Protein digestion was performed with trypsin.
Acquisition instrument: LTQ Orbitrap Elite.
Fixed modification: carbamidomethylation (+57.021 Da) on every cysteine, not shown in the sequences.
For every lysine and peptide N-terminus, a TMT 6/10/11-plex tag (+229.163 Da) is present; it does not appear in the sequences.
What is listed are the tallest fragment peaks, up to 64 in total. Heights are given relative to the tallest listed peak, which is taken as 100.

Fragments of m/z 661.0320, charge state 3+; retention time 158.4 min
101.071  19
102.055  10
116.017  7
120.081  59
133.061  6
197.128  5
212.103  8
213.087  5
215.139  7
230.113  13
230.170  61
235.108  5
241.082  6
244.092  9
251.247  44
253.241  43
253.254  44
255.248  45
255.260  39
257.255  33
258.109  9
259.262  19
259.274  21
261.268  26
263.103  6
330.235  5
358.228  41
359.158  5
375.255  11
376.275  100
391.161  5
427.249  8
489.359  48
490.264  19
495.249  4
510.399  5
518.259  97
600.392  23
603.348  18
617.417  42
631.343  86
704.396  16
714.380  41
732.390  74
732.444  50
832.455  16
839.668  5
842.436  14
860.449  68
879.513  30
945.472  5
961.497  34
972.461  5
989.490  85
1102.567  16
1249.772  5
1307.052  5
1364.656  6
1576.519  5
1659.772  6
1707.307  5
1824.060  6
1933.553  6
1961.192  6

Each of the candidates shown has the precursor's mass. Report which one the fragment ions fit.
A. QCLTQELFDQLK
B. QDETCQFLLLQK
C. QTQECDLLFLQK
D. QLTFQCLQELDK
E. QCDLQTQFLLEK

QCLTQELFDQLK (A).

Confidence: 99%
What each peak is:
ion	m/z
Q immonium	101.071
E immonium	102.055
F immonium	120.081
internal-LT-H2O	197.128
internal-TQ-H2O	212.103
internal-LT	215.139
internal-TQ	230.113
whole tag	230.170
internal-FD-CO	235.108
internal-DQ	244.092
internal-QE	258.109
internal-FD	263.103
a1	330.235
b1	358.228
internal-TQE	359.158
y1	376.275
internal-FDQ	391.161
y2	489.359
a2	490.264
b2	518.259
y3-NH3	600.392
a3	603.348
y3	617.417
b3	631.343
a4	704.396
b4-H2O	714.380
b4	732.390
y4	732.444
a5	832.455
b5-H2O	842.436
b5	860.449
y5	879.513
a6	961.497
b6-NH3	972.461
b6	989.490
b7	1102.567